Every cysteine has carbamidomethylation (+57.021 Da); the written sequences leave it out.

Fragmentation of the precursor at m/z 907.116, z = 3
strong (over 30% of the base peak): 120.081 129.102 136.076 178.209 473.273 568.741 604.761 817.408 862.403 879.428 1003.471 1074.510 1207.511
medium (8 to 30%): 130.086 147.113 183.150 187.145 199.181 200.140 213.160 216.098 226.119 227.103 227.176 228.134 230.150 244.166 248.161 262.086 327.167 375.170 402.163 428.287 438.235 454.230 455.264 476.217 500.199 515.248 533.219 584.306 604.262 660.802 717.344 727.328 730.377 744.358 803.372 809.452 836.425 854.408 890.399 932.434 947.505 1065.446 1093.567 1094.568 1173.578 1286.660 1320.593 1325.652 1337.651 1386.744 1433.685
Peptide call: NM[+15.9949]ITGAAQM[+15.9949]DAAILLVAADSGAEPQTK, high
Modifications: oxidation on M2 and oxidation on M9
Monoisotopic mass: 2718.3204 Da
Explained peaks:
147.113: y(1)
248.161: y(2)
473.273: y(4)
730.377: y(7)
817.408: y(8)
932.434: y(9)
1003.471: y(10)
1074.510: y(11)
1173.578: y(12)
1286.660: y(13)
262.086: b(2)
375.170: b(3)
476.217: b(4)
803.372: b(8)
1065.446: b(10)
1207.511: b(12)
1320.593: b(13)
1433.685: b(14)
129.102: y(1)-H2O
130.086: y(1)-NH3
230.150: y(2)-H2O
455.264: y(4)-H2O
228.134: y(4)-H2O++
584.306: y(5)-H2O
199.181: int IL-CO
213.160: int LV
216.098: int SGA
226.119: int PQ
227.103: int EP
227.176: int IL
327.167: int PQT

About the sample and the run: Sample source (organism): Borreliella burgdorferi. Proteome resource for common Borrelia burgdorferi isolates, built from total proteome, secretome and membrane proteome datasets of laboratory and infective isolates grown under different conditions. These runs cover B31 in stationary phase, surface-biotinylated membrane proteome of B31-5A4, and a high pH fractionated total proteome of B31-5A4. Sample details: run type: fraction series; strain: B31-5A4; extract: total proteome, high pH reversed-phase fractionation; fraction: fraction 13.